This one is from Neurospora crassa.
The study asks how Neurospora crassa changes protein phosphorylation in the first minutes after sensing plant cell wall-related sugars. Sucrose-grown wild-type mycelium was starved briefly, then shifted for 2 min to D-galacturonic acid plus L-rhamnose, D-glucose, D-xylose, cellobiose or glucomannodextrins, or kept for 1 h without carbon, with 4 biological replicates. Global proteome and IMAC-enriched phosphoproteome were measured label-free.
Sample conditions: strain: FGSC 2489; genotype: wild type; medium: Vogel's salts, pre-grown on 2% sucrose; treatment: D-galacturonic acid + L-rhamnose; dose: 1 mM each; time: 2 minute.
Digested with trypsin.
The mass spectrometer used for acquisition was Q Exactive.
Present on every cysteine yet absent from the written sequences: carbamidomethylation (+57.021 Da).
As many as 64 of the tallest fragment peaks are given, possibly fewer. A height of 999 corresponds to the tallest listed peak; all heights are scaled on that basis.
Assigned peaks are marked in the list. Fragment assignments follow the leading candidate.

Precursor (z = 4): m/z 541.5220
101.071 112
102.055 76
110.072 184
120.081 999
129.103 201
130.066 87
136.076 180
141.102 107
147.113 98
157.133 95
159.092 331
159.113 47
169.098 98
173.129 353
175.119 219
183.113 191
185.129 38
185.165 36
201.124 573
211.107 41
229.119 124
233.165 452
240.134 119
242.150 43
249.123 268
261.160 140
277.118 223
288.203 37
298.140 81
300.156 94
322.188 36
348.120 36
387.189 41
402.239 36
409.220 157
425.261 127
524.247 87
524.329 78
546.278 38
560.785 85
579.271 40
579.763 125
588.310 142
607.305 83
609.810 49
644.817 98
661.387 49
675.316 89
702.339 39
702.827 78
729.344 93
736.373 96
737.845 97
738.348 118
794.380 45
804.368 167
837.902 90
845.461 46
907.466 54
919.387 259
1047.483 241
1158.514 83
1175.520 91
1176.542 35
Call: not identified